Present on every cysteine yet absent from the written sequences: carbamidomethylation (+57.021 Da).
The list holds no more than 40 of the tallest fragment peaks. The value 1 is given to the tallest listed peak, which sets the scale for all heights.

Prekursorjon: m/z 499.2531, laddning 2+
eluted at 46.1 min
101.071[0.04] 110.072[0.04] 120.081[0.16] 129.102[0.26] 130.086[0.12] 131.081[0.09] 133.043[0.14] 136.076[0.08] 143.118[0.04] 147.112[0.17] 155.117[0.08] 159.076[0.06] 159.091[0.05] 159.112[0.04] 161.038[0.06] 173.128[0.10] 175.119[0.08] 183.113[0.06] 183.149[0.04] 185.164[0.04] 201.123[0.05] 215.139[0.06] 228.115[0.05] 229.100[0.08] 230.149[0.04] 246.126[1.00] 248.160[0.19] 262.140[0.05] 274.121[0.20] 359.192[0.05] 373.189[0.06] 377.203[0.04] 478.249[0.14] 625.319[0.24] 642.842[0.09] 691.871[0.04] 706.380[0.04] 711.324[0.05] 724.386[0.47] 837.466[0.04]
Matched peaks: 246.126 -> a2, 724.386 -> y6, 129.102 -> y1-H2O, 625.319 -> y5, 274.121 -> b2, 248.160 -> y2, 147.112 -> y1, 120.081 -> Imm-F, 478.249 -> y4, 133.043 -> a1, 130.086 -> y1-NH3, 373.189 -> b3, 359.192 -> y3-H2O, 706.380 -> y6-H2O, 377.203 -> y3, 230.149 -> y2-H2O, 837.466 -> y7
Peptide matches:
1. CIVFTETK: 99%
Mods: only the fixed ones | Formula: C44H72N10O14S | Monoisotopic mass: 996.4950 Da | Mass error: -3.4 ppm | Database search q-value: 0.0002 | Protein: RNA helicase (AXG93_2121s1020, A0A176WBH0) | Protein positions: 363-370

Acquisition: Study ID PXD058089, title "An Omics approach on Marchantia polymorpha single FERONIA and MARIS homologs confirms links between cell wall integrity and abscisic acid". Material from Marchantia polymorpha was analysed. Sample details: run type: fraction series; material: thallus with rhizoids; pooled conditions: Tak-1, Tak-2, Mpfer-1, Mpmri-1; extract: strong cation exchange fractionation; fraction: SCX fraction 6. The proteins were cleaved with trypsin. Instrument and fragmentation method: Q Exactive Plus, HCD.